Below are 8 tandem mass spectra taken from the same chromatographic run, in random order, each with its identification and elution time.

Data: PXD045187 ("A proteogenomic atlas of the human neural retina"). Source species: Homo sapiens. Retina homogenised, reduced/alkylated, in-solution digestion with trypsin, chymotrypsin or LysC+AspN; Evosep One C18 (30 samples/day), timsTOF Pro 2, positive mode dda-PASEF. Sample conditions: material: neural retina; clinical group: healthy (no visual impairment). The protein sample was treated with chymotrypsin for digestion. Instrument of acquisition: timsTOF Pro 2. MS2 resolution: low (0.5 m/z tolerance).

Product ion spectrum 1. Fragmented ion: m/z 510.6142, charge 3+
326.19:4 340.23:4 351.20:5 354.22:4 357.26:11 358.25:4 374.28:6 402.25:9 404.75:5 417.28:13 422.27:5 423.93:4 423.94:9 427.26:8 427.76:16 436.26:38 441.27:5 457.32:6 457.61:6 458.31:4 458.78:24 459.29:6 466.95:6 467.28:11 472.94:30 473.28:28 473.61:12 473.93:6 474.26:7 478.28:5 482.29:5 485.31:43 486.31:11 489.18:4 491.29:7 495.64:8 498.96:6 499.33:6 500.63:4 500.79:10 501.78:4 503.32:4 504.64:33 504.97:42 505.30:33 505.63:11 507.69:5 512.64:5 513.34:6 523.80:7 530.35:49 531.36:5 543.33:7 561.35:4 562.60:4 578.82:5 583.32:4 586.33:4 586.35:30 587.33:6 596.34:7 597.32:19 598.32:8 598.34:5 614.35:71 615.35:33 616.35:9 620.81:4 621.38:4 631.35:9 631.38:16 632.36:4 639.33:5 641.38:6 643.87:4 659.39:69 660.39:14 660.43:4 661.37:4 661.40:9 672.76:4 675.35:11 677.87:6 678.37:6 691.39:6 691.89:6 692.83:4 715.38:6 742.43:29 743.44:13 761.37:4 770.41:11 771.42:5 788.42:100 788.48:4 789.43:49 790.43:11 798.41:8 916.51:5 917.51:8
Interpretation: SRLQEKEELREL 99%
Peak labels:
| m/z | ion |
|---|---|
| 417.28 | y3 |
| 530.35 | y4 |
| 659.39 | y5 |
| 788.42 | y6 |
| 916.51 | y7 |
| 458.78 | y7^2+ |
| 357.26 | b3 |
| 485.31 | b4 |
| 614.35 | b5 |
| 742.43 | b6 |
| 436.26 | b7^2+ |
| 500.79 | b8^2+ |
| 770.41 | y6-H2O |
| 596.34 | b5-H2O |
| 597.32 | b5-NH3 |
| 427.26 | b7-H2O^2+ |
| 586.35 | a5 |
| 467.28 | b4-H2O or b11^3+ |
| 504.97 | p-H2O^3+ |
| 358.25 | b3 iso1 |
| 486.31 | b4 iso1 |
| 531.36 | y4 iso1 |
| 598.32 | b5-NH3 iso1 |
| 615.35 | b5 iso1 |
| 660.39 | y5 iso1 |
| 743.44 | b6 iso1 |
Eluted at 15.2 min

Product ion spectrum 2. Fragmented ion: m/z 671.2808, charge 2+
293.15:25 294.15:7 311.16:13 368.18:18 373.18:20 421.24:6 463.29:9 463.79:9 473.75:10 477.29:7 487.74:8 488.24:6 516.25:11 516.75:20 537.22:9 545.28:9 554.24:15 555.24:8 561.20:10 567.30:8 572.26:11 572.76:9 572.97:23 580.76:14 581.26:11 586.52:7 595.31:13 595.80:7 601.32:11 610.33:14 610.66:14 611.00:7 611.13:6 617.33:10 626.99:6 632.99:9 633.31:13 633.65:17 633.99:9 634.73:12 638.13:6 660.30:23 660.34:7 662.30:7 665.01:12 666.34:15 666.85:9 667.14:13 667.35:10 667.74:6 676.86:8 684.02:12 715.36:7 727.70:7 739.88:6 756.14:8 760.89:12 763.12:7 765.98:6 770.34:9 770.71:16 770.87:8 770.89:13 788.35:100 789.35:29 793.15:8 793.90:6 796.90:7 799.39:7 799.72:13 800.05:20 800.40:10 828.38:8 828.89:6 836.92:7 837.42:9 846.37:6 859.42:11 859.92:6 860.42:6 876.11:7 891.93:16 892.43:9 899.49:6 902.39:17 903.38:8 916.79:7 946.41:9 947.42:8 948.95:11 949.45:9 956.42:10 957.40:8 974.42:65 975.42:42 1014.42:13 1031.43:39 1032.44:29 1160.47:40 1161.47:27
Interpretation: KVDSDDQWGEY 99%
Peak labels:
| m/z | ion |
|---|---|
| 311.16 | y2 |
| 368.18 | y3 |
| 554.24 | y4 |
| 545.28 | b5 |
| 660.30 | b6 |
| 788.35 | b7 |
| 974.42 | b8 |
| 1031.43 | b9 |
| 1160.47 | b10 |
| 293.15 | y2-H2O |
| 770.34 | b7-H2O |
| 956.42 | b8-H2O |
| 1014.42 | b9-NH3 |
| 662.30 | p-H2O^2+ |
| 789.35 | b7 iso1 |
| 975.42 | b8 iso1 |
| 1032.44 | b9 iso1 |
| 1161.47 | b10 iso1 |
Eluted at 20.5 min

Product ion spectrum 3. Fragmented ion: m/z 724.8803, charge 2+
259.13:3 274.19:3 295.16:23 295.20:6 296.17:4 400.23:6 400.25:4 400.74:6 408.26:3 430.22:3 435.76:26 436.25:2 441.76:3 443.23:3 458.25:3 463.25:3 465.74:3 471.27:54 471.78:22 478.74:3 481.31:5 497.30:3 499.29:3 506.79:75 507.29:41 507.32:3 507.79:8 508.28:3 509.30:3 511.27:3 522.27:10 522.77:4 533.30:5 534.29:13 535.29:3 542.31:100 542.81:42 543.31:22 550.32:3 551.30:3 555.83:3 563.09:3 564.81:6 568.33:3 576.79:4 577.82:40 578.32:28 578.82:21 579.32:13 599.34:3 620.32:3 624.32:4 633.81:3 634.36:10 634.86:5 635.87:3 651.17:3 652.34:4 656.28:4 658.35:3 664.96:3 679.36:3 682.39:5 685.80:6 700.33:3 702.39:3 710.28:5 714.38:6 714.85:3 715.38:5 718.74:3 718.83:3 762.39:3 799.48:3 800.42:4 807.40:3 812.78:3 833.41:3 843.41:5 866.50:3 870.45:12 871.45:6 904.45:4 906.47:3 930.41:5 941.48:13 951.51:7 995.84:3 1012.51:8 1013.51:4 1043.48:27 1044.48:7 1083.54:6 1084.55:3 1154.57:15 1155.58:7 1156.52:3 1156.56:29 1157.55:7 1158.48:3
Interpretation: HLPDAPPAAAAAALY 99%
Peak labels:
| m/z | ion |
|---|---|
| 295.16 | y2 |
| 508.28 | y5 |
| 579.32 | y6 |
| 463.25 | b4 |
| 534.29 | b5 |
| 799.48 | b8 |
| 870.45 | b9 |
| 435.76 | b9^2+ |
| 941.48 | b10 |
| 471.27 | b10^2+ |
| 1012.51 | b11 |
| 506.79 | b11^2+ |
| 542.31 | b12^2+ |
| 1154.57 | b13 |
| 577.82 | b13^2+ |
| 634.36 | b14^2+ |
| 535.29 | b5 iso1 |
| 871.45 | b9 iso1 |
| 1013.51 | b11 iso1 |
| 1155.58 | b13 iso1 |
Eluted at 29.8 min

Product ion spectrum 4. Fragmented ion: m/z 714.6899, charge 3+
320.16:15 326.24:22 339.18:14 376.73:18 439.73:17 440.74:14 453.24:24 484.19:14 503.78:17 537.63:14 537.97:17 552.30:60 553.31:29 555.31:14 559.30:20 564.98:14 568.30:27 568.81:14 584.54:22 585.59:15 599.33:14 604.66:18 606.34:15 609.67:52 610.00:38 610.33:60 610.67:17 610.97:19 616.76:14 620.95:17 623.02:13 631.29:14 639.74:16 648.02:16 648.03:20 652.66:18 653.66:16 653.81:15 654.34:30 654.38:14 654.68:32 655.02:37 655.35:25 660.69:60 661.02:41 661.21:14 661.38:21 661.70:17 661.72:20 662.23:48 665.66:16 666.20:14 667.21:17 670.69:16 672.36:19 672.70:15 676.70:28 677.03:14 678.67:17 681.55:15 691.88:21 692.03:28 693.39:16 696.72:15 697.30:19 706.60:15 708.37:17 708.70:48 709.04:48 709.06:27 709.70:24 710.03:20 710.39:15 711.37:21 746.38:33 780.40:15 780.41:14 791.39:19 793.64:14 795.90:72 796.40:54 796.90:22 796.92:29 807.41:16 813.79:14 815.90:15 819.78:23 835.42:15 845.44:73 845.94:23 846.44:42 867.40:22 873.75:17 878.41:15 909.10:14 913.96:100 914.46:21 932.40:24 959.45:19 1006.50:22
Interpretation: DSIHVVEVQEKSSGRTAHY 99%
Peak labels:
| m/z | ion |
|---|---|
| 791.39 | y7 |
| 878.41 | y8 |
| 1006.50 | y9 |
| 503.78 | y9^2+ |
| 568.30 | y10^2+ |
| 746.38 | y13^2+ |
| 795.90 | y14^2+ |
| 845.44 | y15^2+ |
| 913.96 | y16^2+ |
| 609.67 | y16^3+ |
| 453.24 | b4 |
| 552.30 | b5 |
| 780.40 | b7 |
| 654.68 | b18^3+ |
| 708.70 | p-H2O^3+ |
| 553.31 | b5 iso1 |
Eluted at 14.6 min

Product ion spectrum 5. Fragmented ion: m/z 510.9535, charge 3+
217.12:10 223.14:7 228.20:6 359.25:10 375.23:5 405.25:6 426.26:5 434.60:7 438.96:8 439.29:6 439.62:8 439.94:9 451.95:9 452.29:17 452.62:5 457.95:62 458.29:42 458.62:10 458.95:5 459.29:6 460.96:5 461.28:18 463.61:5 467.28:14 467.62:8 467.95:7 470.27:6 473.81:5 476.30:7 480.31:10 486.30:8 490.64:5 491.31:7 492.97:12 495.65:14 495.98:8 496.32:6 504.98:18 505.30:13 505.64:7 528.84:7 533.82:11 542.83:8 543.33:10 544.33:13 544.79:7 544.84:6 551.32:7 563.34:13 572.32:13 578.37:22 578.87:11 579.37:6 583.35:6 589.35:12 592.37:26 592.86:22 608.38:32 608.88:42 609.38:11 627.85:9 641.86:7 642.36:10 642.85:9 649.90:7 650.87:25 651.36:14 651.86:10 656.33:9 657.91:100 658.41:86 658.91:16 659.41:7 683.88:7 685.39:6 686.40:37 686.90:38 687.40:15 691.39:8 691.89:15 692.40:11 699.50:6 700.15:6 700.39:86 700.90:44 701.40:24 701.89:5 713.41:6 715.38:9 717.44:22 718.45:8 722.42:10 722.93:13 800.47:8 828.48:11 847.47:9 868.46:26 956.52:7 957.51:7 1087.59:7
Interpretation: SEVKQIEKRDSVL 99%
Peak labels:
| m/z | ion |
|---|---|
| 589.35 | y5 |
| 717.44 | y6 |
| 359.25 | y6^2+ |
| 480.31 | y8^2+ |
| 1087.59 | y9 |
| 608.38 | y10^2+ |
| 657.91 | y11^2+ |
| 722.42 | y12^2+ |
| 217.12 | b2 |
| 572.32 | b5 |
| 685.39 | b6 |
| 650.87 | b11^2+ |
| 700.39 | b12^2+ |
| 426.26 | b4-H2O |
| 544.33 | y9^2+ or a5 |
| 504.98 | p-H2O^3+ |
| 718.45 | y6 iso1 |
Eluted at 13.9 min

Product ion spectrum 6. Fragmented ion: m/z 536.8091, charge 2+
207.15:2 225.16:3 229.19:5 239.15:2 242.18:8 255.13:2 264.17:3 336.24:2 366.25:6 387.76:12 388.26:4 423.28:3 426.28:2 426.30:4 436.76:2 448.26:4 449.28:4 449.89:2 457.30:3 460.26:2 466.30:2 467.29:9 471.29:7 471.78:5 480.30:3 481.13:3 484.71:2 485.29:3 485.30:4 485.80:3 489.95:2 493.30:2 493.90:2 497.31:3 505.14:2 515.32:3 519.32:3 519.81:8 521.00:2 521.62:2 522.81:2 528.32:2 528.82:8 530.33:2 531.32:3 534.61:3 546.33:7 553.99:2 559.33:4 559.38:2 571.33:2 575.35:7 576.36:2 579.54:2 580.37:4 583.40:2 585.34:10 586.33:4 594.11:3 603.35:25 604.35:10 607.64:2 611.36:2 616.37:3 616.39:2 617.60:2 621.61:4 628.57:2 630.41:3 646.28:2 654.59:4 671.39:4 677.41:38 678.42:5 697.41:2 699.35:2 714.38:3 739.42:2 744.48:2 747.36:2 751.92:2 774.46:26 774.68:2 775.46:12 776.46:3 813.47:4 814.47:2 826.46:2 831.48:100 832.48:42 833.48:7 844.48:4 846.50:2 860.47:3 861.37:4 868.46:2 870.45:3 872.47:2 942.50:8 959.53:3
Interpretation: LQGPPITHPL 99%
Peak labels:
| m/z | ion |
|---|---|
| 229.19 | y2 |
| 366.25 | y3 |
| 467.29 | y4 |
| 580.37 | y5 |
| 677.41 | y6 |
| 774.46 | y7 |
| 387.76 | y7^2+ |
| 831.48 | y8 |
| 959.53 | y9 |
| 242.18 | b2 |
| 493.30 | b5 |
| 844.48 | b8 |
| 449.28 | y4-H2O |
| 813.47 | y8-H2O |
| 942.50 | y9-NH3 |
| 225.16 | b2-NH3 |
| 678.42 | y6 iso1 |
| 814.47 | y8-H2O iso1 |
| 832.48 | y8 iso1 |
Eluted at 24.8 min

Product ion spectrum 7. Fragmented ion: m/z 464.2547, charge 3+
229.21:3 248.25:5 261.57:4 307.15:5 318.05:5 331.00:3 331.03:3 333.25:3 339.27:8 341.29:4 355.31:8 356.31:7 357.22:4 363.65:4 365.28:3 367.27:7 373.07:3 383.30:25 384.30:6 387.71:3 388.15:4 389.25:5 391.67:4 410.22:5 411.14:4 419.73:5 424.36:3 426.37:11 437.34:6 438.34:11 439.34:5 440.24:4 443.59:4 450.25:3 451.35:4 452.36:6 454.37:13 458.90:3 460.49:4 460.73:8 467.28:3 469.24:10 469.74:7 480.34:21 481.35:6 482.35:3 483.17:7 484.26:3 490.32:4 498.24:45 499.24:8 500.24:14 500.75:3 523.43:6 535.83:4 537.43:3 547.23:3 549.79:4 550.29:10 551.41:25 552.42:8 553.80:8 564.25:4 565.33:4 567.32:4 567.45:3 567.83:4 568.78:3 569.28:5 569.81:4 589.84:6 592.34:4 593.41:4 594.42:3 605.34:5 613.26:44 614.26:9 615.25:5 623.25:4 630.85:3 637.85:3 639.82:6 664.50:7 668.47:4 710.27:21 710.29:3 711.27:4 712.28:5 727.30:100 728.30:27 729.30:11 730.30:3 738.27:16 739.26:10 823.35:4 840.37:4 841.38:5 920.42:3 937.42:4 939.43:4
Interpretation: VKLLPLNDC[Carbamidomethyl]RY 99%
Peak labels:
| m/z | ion |
|---|---|
| 498.24 | y3 |
| 613.26 | y4 |
| 727.30 | y5 |
| 840.37 | y6 |
| 937.42 | y7 |
| 469.24 | y7^2+ |
| 341.29 | b3 |
| 454.37 | b4 |
| 551.41 | b5 |
| 664.50 | b6 |
| 710.27 | y5-NH3 |
| 438.34 | b8-H2O^2+ |
| 426.37 | a4 |
| 499.24 | y3 iso1 |
| 552.42 | b5 iso1 |
| 614.26 | y4 iso1 |
| 728.30 | y5 iso1 |
Eluted at 25.2 min

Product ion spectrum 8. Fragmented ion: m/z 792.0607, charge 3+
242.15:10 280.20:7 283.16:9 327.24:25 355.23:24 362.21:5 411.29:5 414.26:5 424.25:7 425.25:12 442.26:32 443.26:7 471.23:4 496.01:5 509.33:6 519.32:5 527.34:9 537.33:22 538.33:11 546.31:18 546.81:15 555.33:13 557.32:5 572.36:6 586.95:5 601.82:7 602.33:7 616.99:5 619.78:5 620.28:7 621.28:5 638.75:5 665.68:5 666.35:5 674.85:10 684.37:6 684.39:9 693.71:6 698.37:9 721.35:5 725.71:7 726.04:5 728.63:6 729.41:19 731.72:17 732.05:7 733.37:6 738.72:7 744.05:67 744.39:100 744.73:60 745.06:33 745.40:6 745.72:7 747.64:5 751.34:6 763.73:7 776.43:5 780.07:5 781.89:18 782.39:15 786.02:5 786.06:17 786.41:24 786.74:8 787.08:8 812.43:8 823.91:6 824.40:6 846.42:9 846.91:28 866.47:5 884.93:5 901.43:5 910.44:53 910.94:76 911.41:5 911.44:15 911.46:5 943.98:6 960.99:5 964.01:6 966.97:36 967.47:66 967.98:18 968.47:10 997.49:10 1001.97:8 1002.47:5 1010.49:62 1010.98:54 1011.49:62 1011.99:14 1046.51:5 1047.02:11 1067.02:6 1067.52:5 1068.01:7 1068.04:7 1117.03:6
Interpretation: SGPLSLQEVDEQPQHPLHVTY 99%
Peak labels:
| m/z | ion |
|---|---|
| 283.16 | y2 |
| 519.32 | y4 |
| 729.41 | y6 |
| 866.47 | y7 |
| 546.31 | y9^2+ |
| 674.85 | y11^2+ |
| 781.89 | y13^2+ |
| 846.42 | y14^2+ |
| 910.44 | y15^2+ |
| 967.47 | y16^2+ |
| 1010.49 | y17^2+ |
| 1067.02 | y18^2+ |
| 744.39 | y19^3+ |
| 242.15 | b3 |
| 355.23 | b4 |
| 442.26 | b5 |
| 555.33 | b6 |
| 812.43 | b8 |
| 997.49 | b18^2+ |
| 1047.02 | b19^2+ |
| 698.37 | b19^3+ |
| 424.25 | b5-H2O |
| 537.33 | b6-H2O |
| 327.24 | a4 |
| 527.34 | a6 |
| 786.41 | p-H2O^3+ |
| 443.26 | b5 iso1 |
Eluted at 28.2 min